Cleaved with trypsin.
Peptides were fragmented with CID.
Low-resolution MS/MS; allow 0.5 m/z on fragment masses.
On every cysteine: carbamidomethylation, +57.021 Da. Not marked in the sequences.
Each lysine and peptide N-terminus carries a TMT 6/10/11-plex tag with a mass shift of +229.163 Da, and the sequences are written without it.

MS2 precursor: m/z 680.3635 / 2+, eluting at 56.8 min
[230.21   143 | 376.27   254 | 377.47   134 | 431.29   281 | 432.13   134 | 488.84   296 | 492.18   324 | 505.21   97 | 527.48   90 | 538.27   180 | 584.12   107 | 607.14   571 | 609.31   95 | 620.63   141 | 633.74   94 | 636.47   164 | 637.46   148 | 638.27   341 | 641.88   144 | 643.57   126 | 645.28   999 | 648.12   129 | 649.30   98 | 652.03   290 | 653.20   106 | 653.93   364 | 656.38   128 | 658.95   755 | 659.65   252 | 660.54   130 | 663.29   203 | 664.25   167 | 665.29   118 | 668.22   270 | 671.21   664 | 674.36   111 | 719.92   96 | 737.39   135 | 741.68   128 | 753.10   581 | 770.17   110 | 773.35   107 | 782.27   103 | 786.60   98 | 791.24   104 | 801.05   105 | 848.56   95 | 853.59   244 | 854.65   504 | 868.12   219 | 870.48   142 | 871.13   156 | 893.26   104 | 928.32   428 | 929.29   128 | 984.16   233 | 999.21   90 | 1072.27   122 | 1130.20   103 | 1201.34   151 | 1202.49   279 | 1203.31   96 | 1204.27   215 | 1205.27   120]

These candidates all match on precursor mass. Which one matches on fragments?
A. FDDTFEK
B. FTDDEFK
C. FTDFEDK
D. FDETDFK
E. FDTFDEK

Candidate A. Matched b and y ions: 9 for A, 5 for B, 5 for C, 6 for D and 7 for E.

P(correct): 95%
Fragment annotation: 492.18 y6^2+ or b2 | 505.21 y2 | 607.14 b3 | 652.03 y3 | 653.20 y3 iso1 | 671.21 precursor-H2O^2+ | 753.10 y4 | 868.12 y5 | 984.16 b6